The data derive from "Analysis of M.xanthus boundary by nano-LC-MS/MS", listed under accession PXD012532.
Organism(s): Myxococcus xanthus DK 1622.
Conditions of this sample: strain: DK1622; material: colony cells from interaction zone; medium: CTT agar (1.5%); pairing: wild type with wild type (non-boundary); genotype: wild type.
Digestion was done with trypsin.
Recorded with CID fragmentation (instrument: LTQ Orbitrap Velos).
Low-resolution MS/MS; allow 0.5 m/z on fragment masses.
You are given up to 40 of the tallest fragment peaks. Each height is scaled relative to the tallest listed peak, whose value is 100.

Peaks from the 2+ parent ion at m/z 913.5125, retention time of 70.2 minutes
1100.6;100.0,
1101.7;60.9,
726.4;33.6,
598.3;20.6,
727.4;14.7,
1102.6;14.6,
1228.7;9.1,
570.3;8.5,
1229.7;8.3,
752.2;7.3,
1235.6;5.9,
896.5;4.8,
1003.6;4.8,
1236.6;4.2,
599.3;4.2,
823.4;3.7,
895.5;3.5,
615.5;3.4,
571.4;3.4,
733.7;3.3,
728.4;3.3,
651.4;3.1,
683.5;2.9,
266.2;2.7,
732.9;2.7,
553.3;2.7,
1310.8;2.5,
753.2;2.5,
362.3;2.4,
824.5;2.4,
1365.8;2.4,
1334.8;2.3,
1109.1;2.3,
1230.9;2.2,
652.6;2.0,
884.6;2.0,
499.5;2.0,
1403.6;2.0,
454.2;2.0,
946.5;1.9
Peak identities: 651.4 = y5, 1003.6 = y9, 1100.6 = y10 +P, 1228.7 = y11 +K, 1365.8 = y12 +H, 683.5 = y12^2+, 732.9 = y13^2+ +V, 362.3 = b3 +VFD, 598.3 = b5 +VH, 726.4 = b6 +K, 823.4 = b7 +P, 570.3 = a5, 599.3 = b5 isotope, 727.4 = b6 isotope, 824.5 = b7 isotope, 1101.7 = y10 isotope, 1229.7 = y11 isotope
Sequence: VFDVHKPGPVVVETFR
Confidence in the match: good
Not ruled out: none
Mass error: +11.9 ppm
Bond coverage: 6 of 15
Neutral mass: 1825.010 Da
Residues the ladder does not order: V1-D3, G8-V11, V12-R16